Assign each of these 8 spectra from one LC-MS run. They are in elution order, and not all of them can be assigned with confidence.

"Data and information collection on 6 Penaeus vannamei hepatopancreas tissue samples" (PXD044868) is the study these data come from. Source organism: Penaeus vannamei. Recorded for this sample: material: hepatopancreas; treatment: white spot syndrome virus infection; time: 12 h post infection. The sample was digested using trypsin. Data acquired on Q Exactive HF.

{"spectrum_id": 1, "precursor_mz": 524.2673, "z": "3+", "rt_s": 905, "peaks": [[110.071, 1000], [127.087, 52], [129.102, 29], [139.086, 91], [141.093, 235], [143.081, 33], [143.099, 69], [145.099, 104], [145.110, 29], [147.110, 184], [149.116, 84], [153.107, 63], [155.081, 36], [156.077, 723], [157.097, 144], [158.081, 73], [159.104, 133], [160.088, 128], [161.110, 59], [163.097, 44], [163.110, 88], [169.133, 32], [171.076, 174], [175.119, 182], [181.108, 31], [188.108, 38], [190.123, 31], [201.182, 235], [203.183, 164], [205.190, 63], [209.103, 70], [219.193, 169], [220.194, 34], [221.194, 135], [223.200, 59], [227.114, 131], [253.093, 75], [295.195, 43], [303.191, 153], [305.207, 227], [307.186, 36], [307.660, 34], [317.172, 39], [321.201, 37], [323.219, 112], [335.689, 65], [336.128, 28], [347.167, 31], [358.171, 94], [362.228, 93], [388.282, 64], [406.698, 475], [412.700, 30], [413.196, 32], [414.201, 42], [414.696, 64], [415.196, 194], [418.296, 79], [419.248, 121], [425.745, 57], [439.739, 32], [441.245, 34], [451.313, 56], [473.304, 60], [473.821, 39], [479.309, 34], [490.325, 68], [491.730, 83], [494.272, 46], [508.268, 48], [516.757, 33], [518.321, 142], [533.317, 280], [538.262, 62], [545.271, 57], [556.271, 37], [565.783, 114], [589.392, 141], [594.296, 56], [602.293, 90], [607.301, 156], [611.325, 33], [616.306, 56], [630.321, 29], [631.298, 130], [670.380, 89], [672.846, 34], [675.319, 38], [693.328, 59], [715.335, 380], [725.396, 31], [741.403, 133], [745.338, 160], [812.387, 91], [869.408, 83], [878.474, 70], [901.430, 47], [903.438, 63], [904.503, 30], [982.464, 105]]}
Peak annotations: y1 +H (156.08) | y2 +A (227.11) | y4 +TL (441.25) | y5 +D (556.27) | y6 +H (693.33) | y6 2+ (347.17) | y8 +AH (901.43) | b1 +[+304.2054]-I (418.30) | b2 +D (533.32) | b3 +H (670.38) | b3 2+ (335.69) | b4 +A (741.40) | b5 +H (878.47) | b5 2+ (439.74) | b6 2+ +H (508.27) | b7 2+ +D (565.78) | b8 2+ +T (616.31) | b9 2+ +L (672.85) | y2-H2O (209.10) | y5-H2O (538.26) | y6-H2O (675.32) | y7-H2O (812.39) | y7-H2O 2+ (406.70) | b8-H2O 2+ (607.30) | immonium H (110.07)
Interpretation: [+304.2054]-IDHAHHDTLAH (99%)
Molecular formula: C61[13C]7H103N22[15N]O20
Theoretical neutral mass: 1569.7955 Da
Protein match: Alkaline phosphatase (C7M84_014508, A0A423STA5)
Protein positions: 550-560
Measured neutral mass: 1569.780 Da

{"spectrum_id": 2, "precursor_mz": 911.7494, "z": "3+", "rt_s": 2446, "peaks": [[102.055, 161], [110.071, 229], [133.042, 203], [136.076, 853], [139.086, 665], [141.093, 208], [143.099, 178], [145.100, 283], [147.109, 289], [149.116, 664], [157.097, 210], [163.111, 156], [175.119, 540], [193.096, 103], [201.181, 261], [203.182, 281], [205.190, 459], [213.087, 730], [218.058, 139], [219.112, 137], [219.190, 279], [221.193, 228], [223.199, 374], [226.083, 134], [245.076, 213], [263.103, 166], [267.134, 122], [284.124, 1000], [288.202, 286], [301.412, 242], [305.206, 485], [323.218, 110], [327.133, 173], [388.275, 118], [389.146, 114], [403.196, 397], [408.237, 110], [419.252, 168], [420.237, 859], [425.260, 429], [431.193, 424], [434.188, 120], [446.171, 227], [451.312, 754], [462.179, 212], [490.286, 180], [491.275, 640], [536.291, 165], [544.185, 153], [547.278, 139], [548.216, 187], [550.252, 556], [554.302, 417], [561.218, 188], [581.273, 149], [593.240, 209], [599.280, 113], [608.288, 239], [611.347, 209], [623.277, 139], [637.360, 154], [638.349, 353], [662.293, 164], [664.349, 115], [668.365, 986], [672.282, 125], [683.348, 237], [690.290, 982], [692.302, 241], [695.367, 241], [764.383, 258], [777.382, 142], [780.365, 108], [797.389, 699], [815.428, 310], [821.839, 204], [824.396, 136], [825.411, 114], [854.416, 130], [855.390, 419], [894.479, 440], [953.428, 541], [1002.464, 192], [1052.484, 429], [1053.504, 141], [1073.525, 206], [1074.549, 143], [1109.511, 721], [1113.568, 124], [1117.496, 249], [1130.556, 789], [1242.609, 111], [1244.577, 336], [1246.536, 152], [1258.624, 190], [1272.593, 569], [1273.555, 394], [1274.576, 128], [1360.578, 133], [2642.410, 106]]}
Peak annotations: y1 +R (175.12) | y2 +L (288.20) | y3 +H (425.26) | y4 +E (554.30) | y5 +E (683.35) | y6 +N (797.39) | y8 +YI (1073.53) | y9 +G (1130.56) | y10 +Q (1258.62) | b1 +[+304.2054]-N[+0.9840] (420.24) | b2 +A (491.28) | b3 +F (638.35) | b4 +G (695.37) | b5 +C[+57.0215] (855.39) | b6 +F (1002.46) | b7 +D (1117.50) | b8 +E (1246.54) | b9 +N (1360.58) | y3-NH3 (408.24) | y4-H2O (536.29) | y6-NH3 (780.37) | immonium E (102.06) | immonium H (110.07) | immonium C(cam) (133.04) | immonium Y (136.08)
Interpretation: [+304.2054]-N[+0.9840]AFGC[+57.0215]FDENNQGYINEEHLR with an M+1 precursor (90%)
Molecular formula: C110[13C]7H170N33[15N]O40S
Theoretical neutral mass: 2731.2239 Da
Protein match: Putative myosin regulatory light chain 2 smooth muscle (C7M84_016912, A0A423SLL0)
Protein positions: 105-124
Measured neutral mass: 2732.226 Da (M+1 peak)

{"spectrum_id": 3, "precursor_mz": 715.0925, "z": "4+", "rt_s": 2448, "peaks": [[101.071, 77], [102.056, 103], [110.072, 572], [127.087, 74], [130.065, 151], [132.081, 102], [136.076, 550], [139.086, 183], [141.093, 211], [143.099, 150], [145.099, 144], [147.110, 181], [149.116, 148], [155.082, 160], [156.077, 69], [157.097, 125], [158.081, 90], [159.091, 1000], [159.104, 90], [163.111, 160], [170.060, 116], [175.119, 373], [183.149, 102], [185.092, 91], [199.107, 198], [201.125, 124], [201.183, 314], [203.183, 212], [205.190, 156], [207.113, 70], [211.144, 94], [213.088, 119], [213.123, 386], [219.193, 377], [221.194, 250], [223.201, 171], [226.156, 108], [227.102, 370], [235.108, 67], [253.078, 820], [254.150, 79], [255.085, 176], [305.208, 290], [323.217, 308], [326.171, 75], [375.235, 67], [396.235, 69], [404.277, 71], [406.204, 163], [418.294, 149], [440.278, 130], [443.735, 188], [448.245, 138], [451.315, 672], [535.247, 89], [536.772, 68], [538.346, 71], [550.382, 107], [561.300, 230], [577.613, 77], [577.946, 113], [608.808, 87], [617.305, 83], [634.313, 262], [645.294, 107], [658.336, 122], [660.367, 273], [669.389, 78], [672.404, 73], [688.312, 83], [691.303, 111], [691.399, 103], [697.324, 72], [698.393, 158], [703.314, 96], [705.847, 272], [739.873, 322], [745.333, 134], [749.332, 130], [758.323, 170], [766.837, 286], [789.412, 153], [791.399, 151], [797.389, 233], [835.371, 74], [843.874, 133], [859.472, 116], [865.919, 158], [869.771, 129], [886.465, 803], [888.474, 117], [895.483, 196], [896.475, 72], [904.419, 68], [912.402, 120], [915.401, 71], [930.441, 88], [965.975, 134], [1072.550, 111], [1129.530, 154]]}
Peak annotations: y1 +R (175.12) | y3 +IS (375.24) | y5 +GE (561.30) | y6 +V (660.37) | y7 +E (789.41) | y8 +P (886.47) | y8 2+ (443.74) | y9 +W (1072.55) | y9 2+ (536.77) | int PEV (326.17) | immonium Q (101.07) | immonium E (102.06) | immonium Y (136.08) | immonium W (159.09)
Interpretation: [+304.2054]-NYNTMGTADQDP[+15.9949]GVWPEVGEISR with an M+1 precursor (55%); or [+304.2054]-NYNTM[+15.9949]GTADQDPGVWPEVGEISR with an M+1 precursor (20%); or [+304.2054]-N[+0.9840]YNTM[+15.9949]GTADQDPGVWPEVGEISR (5%)
Measured neutral mass: 2856.341 Da (M+1 peak)

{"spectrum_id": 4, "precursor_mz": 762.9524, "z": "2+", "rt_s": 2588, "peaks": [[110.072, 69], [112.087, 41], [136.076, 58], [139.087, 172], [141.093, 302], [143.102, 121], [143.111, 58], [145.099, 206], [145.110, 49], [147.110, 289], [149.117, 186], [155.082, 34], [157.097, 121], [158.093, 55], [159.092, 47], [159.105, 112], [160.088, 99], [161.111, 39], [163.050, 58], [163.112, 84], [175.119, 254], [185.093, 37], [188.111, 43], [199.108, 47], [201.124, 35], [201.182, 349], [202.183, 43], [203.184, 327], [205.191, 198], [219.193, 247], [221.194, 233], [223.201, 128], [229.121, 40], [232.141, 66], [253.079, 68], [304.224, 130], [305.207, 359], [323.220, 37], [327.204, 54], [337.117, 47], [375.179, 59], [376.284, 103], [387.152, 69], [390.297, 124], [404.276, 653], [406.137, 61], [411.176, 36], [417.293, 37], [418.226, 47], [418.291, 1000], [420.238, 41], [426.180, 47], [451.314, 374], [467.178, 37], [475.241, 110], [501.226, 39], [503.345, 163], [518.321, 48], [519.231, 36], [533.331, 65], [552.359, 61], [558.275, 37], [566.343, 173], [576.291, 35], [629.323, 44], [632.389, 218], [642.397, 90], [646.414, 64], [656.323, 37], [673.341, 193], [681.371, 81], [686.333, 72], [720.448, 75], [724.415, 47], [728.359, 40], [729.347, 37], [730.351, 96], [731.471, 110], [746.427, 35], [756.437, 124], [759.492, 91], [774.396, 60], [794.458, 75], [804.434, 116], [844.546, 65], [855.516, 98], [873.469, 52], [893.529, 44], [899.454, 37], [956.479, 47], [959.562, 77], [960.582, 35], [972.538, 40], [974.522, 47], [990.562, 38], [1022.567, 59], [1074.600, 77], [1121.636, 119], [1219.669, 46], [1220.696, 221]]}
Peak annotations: y1 +K[+304.2054] (451.31) | y2 +D (566.34) | y3 +N[+0.9840] (681.37) | y4 +L (794.46) | y5 +V (893.53) | y6 +E (1022.57) | y7 +V (1121.64) | b1 +[+304.2054]-V (404.28) | b2 +V (503.35) | b3 +E (632.39) | b4 +V (731.47) | b5 +L (844.55) | b6 +N[+0.9840] (959.56) | b7 +D (1074.60) | a1 (376.28)
Interpretation: [+304.2054]-VVEVLN[+0.9840]DK[+304.2054] (99%)
Molecular formula: C54[13C]14H117N15[15N]2O21
Theoretical neutral mass: 1523.9020 Da
Protein match: Putative arylsulfatase B (C7M84_019351, A0A3R7LZ14)
Protein positions: 259-266
Measured neutral mass: 1523.890 Da

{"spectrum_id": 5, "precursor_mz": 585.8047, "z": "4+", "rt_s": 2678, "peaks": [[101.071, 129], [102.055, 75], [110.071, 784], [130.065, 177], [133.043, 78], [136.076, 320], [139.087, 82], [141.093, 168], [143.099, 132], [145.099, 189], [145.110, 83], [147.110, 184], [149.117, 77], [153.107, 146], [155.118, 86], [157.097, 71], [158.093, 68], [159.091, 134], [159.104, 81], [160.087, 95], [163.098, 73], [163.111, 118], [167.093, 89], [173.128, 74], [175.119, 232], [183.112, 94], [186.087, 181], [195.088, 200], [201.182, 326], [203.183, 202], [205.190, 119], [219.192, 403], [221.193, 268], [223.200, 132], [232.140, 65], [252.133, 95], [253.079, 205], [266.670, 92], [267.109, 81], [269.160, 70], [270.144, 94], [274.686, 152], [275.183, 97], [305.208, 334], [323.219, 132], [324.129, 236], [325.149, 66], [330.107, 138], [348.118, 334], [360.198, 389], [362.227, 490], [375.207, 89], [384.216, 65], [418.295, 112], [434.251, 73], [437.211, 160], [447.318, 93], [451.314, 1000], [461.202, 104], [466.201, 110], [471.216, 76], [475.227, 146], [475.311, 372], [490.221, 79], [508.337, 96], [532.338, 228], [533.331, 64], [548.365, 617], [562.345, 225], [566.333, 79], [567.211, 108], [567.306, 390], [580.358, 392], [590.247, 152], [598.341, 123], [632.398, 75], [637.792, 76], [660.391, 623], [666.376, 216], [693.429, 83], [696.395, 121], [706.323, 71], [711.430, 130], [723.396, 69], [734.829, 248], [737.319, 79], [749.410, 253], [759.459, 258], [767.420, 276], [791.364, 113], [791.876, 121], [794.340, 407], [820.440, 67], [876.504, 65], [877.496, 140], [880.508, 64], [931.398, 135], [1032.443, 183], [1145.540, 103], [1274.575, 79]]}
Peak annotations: y1 +R (175.12) | y2 +G (232.14) | y3 +Q (360.20) | y4 +D (475.23) | y5 +D (590.25) | y6 +F (737.32) | y7 +G (794.34) | y8 +H (931.40) | y8 2+ (466.20) | y9 +T (1032.44) | y10 +I (1145.54) | y11 +E (1274.58) | y11 2+ (637.79) | y12 2+ +H (706.32) | y12 3+ (471.22) | y13 2+ +G (734.83) | y13 3+ (490.22) | y14 2+ +I (791.36) | b1 +[+304.2054]-G (362.23) | b2 +I (475.31) | b3 +G (532.34) | b4 +Q (660.39) | b5 +V (759.46) | b9 2+ (598.34) | y1-NH3 (158.09) | b11-H2O 2+ (696.40) | a2 (447.32) | a4 (632.40) | int GHE (324.13) | int IGHE (437.21) | immonium Q (101.07) | immonium E (102.06) | immonium H (110.07)
Interpretation: [+304.2054]-GIGQVIGHEITHGFDDQGR (99%)
Molecular formula: C94[13C]7H158N31[15N]O32
Theoretical neutral mass: 2339.1925 Da
Protein match: Endothelin-converting enzyme 1 (C7M84_021305, A0A3R7LPK0)
Protein positions: 628-646
Measured neutral mass: 2339.190 Da

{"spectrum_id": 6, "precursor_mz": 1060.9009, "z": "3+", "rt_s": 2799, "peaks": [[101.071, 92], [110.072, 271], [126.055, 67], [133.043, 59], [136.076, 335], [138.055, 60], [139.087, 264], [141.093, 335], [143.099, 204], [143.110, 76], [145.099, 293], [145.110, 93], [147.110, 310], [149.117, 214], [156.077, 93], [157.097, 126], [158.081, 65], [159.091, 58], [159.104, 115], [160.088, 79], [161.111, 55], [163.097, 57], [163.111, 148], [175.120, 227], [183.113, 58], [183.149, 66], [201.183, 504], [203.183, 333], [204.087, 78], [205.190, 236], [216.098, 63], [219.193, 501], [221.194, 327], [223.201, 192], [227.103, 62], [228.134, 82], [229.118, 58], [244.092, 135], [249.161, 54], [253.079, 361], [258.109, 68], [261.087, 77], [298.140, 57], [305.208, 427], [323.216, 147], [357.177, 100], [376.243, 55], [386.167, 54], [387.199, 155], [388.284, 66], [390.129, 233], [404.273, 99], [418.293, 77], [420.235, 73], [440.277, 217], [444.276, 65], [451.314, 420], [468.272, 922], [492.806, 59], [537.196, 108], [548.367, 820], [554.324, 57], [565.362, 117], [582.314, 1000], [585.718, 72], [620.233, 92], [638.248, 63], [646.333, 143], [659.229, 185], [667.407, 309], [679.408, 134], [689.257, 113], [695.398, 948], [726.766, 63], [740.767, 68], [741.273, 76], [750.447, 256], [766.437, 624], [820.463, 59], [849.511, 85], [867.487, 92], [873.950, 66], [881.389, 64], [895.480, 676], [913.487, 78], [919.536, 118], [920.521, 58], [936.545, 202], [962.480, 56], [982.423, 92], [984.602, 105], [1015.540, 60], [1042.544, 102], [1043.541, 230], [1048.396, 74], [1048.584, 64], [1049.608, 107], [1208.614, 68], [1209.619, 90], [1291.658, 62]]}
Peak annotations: y1 +K[+304.2054] (451.31) | y2 +N (565.36) | y3 +N (679.41) | y4 +A (750.45) | y5 +V (849.51) | y6 +S (936.55) | y7 +L (1049.61) | b4 (820.46) | b5 +V (919.54) | b6 +E (1048.58) | b8 +NE (1291.66) | b8 2+ (646.33) | b12 2+ (873.95) | immonium Q (101.07)
Interpretation: K[+304.2054]MQQVENELDQVQEQLSVANNK[+304.2054] (80%); or MK[+304.2054]QQVENELDQVQEQLSVANNK[+304.2054] (10%)
Measured neutral mass: 3179.681 Da

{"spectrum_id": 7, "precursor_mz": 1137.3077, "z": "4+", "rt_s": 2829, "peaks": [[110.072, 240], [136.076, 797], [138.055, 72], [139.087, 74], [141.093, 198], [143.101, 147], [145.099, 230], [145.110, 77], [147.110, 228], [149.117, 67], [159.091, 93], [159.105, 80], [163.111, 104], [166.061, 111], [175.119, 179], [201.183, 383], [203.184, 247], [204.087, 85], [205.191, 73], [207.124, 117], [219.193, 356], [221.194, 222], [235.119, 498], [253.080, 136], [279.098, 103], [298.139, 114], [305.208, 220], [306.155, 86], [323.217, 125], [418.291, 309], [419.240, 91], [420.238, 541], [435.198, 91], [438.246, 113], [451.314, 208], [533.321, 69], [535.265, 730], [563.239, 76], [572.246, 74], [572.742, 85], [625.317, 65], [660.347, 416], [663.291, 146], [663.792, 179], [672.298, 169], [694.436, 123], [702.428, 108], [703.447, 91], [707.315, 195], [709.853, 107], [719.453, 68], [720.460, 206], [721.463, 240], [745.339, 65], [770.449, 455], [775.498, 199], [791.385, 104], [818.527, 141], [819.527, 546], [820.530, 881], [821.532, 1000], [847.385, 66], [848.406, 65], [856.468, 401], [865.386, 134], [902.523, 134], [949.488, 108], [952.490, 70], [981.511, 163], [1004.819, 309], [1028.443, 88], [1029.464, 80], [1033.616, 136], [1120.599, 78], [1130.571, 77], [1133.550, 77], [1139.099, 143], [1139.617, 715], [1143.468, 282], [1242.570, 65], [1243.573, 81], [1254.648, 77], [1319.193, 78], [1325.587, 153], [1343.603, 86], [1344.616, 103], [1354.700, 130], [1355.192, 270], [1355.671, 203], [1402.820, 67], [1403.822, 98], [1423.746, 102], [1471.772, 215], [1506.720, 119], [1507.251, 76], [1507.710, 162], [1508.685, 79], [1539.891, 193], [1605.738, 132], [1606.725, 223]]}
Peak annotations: y1 +R (175.12) | y3 +PF (419.24) | y6 +PGS (660.35) | y8 +PV (856.47) | y11 +GGK[+304.2054] (1402.82) | b1 +[+304.2054]-D (420.24) | b2 +N[+0.9840] (535.27) | b4 +GD (707.32) | b6 +GT (865.39) | b7 +Y (1028.44) | b8 +D (1143.47) | b10 +VT (1343.60) | b12 +YV (1605.74) | b6-H2O (847.39) | b10-H2O (1325.59) | int PHA (306.16) | int PHAE (435.20) | immonium H (110.07) | immonium Y (136.08) | immonium W (159.09) | b10 isotope (1344.62) | y11 isotope (1403.82)
Interpretation: [+304.2054]-DN[+0.9840]GDGTYDVTYVPHAEGTMQTADITWGGK[+304.2054]PVPGSPFR (90%)
Molecular formula: C187[13C]14H301N51[15N]2O65S
Theoretical neutral mass: 4545.2008 Da
Protein match: Putative filamin-A isoform X3 (C7M84_021887, A0A423U897)
Protein positions: 974-1010
Measured neutral mass: 4545.202 Da

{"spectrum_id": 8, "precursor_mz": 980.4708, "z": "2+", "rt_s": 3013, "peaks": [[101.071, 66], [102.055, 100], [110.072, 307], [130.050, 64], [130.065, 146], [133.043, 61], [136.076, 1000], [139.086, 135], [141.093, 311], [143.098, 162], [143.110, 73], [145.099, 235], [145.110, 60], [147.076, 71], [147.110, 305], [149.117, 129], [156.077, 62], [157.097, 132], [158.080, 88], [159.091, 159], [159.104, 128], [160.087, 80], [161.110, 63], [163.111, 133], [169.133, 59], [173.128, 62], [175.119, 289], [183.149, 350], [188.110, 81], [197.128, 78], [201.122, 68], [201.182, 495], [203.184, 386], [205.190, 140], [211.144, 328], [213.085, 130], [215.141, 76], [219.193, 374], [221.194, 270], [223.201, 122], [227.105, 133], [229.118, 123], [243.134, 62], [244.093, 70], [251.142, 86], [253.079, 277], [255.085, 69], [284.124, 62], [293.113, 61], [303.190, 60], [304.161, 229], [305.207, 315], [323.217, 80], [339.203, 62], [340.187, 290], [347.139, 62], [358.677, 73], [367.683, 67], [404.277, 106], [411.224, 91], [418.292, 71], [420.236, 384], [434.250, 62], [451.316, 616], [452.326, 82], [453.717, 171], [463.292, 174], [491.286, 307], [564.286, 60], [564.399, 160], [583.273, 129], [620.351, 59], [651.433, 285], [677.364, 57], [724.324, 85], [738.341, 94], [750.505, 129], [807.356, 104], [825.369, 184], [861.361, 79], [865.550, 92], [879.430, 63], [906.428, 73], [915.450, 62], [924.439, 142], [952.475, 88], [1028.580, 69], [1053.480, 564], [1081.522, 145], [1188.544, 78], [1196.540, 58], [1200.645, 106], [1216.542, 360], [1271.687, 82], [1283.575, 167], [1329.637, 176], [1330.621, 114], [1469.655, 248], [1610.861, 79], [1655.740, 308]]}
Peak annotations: y1 +R (175.12) | y2 +E (304.16) | y6 (738.34) | y8 +TI (952.48) | y9 +E (1081.52) | y10 +D (1196.54) | y11 +S (1283.58) | y12 +W (1469.66) | b1 +[+304.2054]-W (491.29) | b2 +W (677.36) | b4 +SD (879.43) | a1 (463.29) | immonium E (102.06) | immonium Y (136.08) | immonium W (159.09)
Interpretation: [+304.2054]-WWSDETIAAYEER (95%)
Molecular formula: C82[13C]7H126N21[15N]O28
Theoretical neutral mass: 1958.9317 Da
Protein match: Putative neprilysin-11-like (C7M84_011761, A0A3R7SPS7)
Protein positions: 385-397
Measured neutral mass: 1958.927 Da